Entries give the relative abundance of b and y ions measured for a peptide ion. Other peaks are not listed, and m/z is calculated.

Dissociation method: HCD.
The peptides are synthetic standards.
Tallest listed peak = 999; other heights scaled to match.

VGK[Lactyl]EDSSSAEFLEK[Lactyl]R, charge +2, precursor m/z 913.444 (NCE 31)
157.097[125] "b2"
175.119[296] "y1"
357.213[999] "b3"
375.235[366] "y2"
486.256[204] "b4"
504.278[435] "y3"
601.283[175] "b5"
605.267[4] "b11++"
617.362[310] "y4"
688.315[37] "b6"
764.430[395] "y5"
775.347[11] "b7"
826.388[54] "b14++"
835.399[35] "y13++"
862.379[18] "b8"
863.910[13] "y14++"
893.473[253] "y6"
933.416[10] "b9"
964.510[381] "y7"
1051.542[449] "y8"
1062.459[24] "b10"
1138.574[457] "y9"
1209.527[2] "b11"
1225.606[526] "y10"
1322.611[88] "b12"
1340.633[677] "y11"
1451.654[64] "b13"
1469.675[407] "y12"
1726.813[22] "y14"

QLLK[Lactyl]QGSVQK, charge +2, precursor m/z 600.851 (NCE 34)
147.113[423] "y1"
242.150[376] "b2"
275.171[342] "y2"
342.208[44] "b5++"
355.234[356] "b3"
374.240[163] "y3"
423.738[114] "y7++"
461.272[186] "y4"
480.280[64] "y8++"
518.293[866] "y5"
555.350[59] "b4"
646.352[804] "y6"
846.468[935] "y7"
959.552[999] "y8"
1072.636[101] "y9"

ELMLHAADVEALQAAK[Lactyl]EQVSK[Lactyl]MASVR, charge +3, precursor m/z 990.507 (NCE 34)
175.119[874] "y1"
243.134[68] "b2"
274.187[101] "y2"
361.219[444] "y3"
374.174[110] "b3"
432.257[367] "y4"
555.268[176] "b10++"
563.297[412] "y5"
590.787[132] "b11++"
624.317[93] "b5"
695.354[247] "b6"
763.413[326] "y6"
766.392[174] "b7"
850.445[999] "y7"
881.419[386] "b8"
949.514[520] "y8"
980.487[289] "b9"
1060.538[171] "b19++"
1077.572[668] "y9"
1109.530[331] "b10"
1180.567[763] "b11"
1206.615[845] "y10"
1293.651[328] "b12"
1406.731[397] "y11"
1421.709[242] "b13"
1477.768[270] "y12"
1492.746[135] "b14"
1548.805[289] "y13"
1563.784[183] "b15"

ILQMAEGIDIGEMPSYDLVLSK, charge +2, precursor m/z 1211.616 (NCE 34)
147.113[770] "y1"
227.175[468] "b2"
234.145[278] "y2"
347.229[406] "y3"
355.234[999] "b3"
559.381[243] "y5"
1021.556[839] "y9"
1034.502[307] "y19++"
1152.597[348] "y10"

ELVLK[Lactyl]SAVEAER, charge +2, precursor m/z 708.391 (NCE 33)
175.119[134] "y1"
243.134[440] "b2"
304.162[25] "y2"
342.202[218] "b3"
375.199[94] "y3"
455.286[27] "b4"
481.251[54] "y8++"
504.241[113] "y4"
537.793[35] "y9++"
587.327[2] "y10++"
603.310[123] "y5"
655.403[11] "b5"
674.347[209] "y6"
742.435[2] "b6"
761.379[999] "y7"
961.495[650] "y8"
1074.579[581] "y9"
1173.647[162] "y10"